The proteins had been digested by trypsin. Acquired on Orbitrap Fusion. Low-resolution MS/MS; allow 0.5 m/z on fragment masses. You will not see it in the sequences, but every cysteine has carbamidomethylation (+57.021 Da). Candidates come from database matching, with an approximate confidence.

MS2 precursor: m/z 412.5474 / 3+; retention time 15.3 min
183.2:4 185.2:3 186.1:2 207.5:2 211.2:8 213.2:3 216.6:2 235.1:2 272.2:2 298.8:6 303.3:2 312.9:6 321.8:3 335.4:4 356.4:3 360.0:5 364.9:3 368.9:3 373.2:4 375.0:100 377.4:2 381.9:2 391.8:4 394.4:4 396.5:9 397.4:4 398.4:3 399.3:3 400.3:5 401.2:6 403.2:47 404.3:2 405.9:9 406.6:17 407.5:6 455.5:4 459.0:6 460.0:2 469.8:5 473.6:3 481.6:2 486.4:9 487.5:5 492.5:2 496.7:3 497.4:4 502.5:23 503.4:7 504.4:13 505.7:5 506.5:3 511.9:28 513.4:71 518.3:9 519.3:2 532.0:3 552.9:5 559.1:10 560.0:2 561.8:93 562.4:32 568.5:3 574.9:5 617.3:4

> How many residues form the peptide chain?
Residue count: 10.

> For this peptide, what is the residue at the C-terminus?
Arginine, i.e. R.

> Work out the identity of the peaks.
b2+ 211.2; y2+ 303.3; y9+++ 375.0; y6++ 396.5; precursor-H2O+++ 406.6; y8-H2O++ 504.4; y8++ 513.4; y9++ 561.8

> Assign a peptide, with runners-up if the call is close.
LPSFTEEEKR
Confidence: 95%
Other possibilities: nothing close